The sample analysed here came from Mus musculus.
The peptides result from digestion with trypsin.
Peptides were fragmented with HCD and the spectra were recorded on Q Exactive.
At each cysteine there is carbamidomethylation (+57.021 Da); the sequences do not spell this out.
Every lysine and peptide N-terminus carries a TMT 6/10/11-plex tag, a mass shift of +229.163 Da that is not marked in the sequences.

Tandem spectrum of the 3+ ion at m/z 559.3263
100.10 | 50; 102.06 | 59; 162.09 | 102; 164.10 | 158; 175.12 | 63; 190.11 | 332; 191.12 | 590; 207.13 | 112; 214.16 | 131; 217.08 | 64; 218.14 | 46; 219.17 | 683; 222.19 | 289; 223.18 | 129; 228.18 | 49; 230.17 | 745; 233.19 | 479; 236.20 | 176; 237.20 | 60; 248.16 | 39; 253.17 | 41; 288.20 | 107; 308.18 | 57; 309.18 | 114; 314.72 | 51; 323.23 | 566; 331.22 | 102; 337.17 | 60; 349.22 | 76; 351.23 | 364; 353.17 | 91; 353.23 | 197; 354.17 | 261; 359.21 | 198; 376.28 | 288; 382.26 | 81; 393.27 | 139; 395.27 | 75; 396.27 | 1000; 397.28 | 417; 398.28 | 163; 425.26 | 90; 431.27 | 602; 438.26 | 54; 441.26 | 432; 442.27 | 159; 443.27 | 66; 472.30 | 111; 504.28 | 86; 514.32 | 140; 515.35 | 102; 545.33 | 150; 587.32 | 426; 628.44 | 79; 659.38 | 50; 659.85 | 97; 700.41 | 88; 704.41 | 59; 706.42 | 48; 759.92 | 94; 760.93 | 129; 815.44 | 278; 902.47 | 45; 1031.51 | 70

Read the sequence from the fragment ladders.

Precursor record: m/z 559.3263 | charge 3+ | neutral mass 1674.957 Da.

b ions in order from the N-terminus, measured from a proton (1.007):
b1 359.21: +358.20 = E with the terminal +229.16
b2 472.30: +113.09 = L/I
b3 587.32: +115.02 = D
b4 700.41: +113.09 = L/I
b5 815.44: +115.03 = D
b6 902.47: +87.03 = S
b7 1031.51: +129.04 = E
What remains between the final b ion and the whole peptide (MH+, less water)? 626.44 = a gap, left open

Putting the steps together: ELDLDSE[626.44 Da]. This is not a full sequence. Leu and Ile weigh the same, so both are written L.

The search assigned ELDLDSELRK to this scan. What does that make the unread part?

626.44: LRK[+229.1629], 626.443 by calculation
Total: 1674.956 Da calculated, 1674.957 Da from the precursor.

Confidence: high, 99%
Explained peaks: whole tag (230.17); y5++ (431.27); y3++ (323.23); b3 (587.32); y1 (376.28); b5 (815.44); b1 (359.21); y7++ (545.33); b2 (472.30); a1 (331.22); y2-NH3 (515.35); b4 (700.41); y3-NH3 (628.44); b7 (1031.51); immonium E (102.06); y3-NH3++ (314.72); y9++ (659.38); b6 (902.47)